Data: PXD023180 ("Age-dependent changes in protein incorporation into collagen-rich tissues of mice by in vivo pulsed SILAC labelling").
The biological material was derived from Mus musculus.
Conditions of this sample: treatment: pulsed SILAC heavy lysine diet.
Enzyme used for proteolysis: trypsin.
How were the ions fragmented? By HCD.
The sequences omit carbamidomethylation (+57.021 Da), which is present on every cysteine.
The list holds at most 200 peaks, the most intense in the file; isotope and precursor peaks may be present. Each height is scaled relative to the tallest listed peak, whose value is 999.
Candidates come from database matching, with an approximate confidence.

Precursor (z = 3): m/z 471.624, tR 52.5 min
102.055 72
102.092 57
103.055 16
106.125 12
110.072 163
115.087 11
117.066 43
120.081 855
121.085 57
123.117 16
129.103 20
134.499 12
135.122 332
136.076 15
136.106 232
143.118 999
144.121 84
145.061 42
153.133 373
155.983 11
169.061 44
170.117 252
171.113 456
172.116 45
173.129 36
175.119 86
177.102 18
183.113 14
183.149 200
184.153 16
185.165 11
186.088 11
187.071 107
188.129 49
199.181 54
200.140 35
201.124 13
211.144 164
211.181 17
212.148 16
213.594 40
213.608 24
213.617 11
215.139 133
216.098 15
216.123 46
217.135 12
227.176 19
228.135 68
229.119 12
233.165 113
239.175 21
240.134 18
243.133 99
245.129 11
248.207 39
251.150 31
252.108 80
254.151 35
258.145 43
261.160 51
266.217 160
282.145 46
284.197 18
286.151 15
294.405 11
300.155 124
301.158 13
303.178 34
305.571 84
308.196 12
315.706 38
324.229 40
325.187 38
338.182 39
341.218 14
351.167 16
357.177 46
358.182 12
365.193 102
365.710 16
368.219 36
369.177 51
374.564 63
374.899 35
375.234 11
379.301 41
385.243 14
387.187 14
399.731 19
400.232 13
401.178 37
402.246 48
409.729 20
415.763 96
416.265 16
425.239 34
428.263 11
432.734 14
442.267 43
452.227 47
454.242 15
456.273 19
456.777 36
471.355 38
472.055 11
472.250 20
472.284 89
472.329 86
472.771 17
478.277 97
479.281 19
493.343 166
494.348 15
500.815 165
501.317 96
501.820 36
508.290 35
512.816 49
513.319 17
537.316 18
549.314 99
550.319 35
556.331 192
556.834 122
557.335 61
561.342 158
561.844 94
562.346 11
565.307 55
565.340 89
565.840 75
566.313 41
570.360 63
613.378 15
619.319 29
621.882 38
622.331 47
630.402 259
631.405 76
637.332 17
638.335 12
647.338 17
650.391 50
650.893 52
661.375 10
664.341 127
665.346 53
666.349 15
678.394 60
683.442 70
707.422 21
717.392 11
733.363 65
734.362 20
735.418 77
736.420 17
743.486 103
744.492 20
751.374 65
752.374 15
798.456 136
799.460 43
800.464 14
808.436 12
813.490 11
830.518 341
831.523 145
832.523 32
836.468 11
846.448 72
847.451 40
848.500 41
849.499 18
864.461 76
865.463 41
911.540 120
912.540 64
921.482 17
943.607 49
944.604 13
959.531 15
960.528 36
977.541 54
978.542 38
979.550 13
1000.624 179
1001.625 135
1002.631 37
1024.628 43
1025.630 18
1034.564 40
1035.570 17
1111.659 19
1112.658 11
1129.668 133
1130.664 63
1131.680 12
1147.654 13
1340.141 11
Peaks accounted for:
m/z 153.133: y1
m/z 266.217: y2
m/z 379.301: y3
m/z 493.343: y4
m/z 630.402: y5
m/z 315.706: y5^2
m/z 743.486: y6
m/z 830.518: y7
m/z 415.763: y7^2
m/z 943.607: y8
m/z 1000.624: y9
m/z 500.815: y9^2
m/z 1129.668: y10
m/z 565.340: y10^2
m/z 621.882: y11^2
m/z 650.391: y12^2
m/z 171.113: b2
m/z 284.197: b3
m/z 1034.564: b10
m/z 1147.654: b11
m/z 135.122: y1-18
m/z 136.106: y1-17
m/z 248.207: y2-18
m/z 613.378: y5-17
m/z 813.490: y7-17
m/z 1111.659: y10-18
m/z 556.331: y10-18^2
m/z 143.118: a2
m/z 169.061: internal EG-18
m/z 173.129: internal LS-28
m/z 183.113: internal LS-18
m/z 187.071: internal EG
m/z 199.181: internal IL-28
m/z 200.140: internal NI-28
m/z 201.124: internal LS
m/z 215.139: internal IE-28
m/z 227.176: internal IL
m/z 228.135: internal NI
m/z 240.134: internal GLS-18
m/z 243.133: internal IE
m/z 251.150: internal LH
m/z 252.108: internal HN
m/z 258.145: internal GLS
m/z 282.145: internal GIE-18
m/z 300.155: internal GIE
m/z 338.182: internal SLH
m/z 341.218: internal NIL
m/z 357.177: internal GIEG
m/z 365.193: internal LHN
m/z 387.187: internal EGLS
m/z 452.227: internal SLHN
m/z 478.277: internal LHNI
m/z 102.055: imm. E
m/z 110.072: imm. H
m/z 144.121: a2 13C
m/z 172.116: b2 13C
m/z 301.158: internal GIE 13C
m/z 358.182: internal GIEG 13C
m/z 416.265: y7^2 13C
m/z 479.281: internal LHNI 13C
m/z 494.348: y4 13C
m/z 501.317: y9^2 13C
m/z 501.820: y9^2 13C2
m/z 556.834: y10-18^2 13C
m/z 557.335: y10-18^2 13C2
m/z 565.840: y10^2 13C
m/z 631.405: y5 13C
m/z 650.893: y12^2 13C
m/z 744.492: y6 13C
m/z 831.523: y7 13C
m/z 832.523: y7 13C2
m/z 944.604: y8 13C
m/z 1001.625: y9 13C
m/z 1002.631: y9 13C2
m/z 1035.570: b10 13C
m/z 1112.658: y10-18 13C
m/z 1130.664: y10 13C
m/z 1131.680: y10 13C2
Interpretation: LGIEGLSLHNILK(+6.02)
Posterior probability: 0.99
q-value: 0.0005
Precursor neutral mass: 1411.850 Da